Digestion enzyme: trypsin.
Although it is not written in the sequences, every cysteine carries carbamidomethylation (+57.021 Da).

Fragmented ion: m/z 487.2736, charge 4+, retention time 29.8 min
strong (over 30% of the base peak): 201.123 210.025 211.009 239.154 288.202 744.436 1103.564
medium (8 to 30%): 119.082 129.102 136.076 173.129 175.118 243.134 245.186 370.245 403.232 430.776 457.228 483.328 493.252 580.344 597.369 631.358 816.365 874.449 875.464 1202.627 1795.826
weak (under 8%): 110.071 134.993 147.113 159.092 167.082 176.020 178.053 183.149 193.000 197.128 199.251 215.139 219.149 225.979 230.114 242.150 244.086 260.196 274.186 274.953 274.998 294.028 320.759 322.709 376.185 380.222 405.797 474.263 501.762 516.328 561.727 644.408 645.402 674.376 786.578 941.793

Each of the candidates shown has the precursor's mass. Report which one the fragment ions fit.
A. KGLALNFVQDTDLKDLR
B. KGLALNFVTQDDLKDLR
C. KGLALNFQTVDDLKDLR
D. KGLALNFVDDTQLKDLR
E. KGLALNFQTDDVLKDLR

Which one? B, KGLALNFVTQDDLKDLR.

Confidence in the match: firm, 99%
Peak annotations: 175.118: y1, 288.202: y2, 403.232: y3, 644.408: y5, 322.709: y5²⁺, 380.222: y6²⁺, 874.449: y7, 501.762: y8²⁺, 1103.564: y9, 1202.627: y10, 370.245: b4, 483.328: b5, 597.369: b6, 744.436: b7, 493.252: y8-NH3²⁺, 580.344: b6-NH3, 173.129: internal VT-CO, 201.123: internal VT, 230.114: internal TQ, 242.150: internal GLA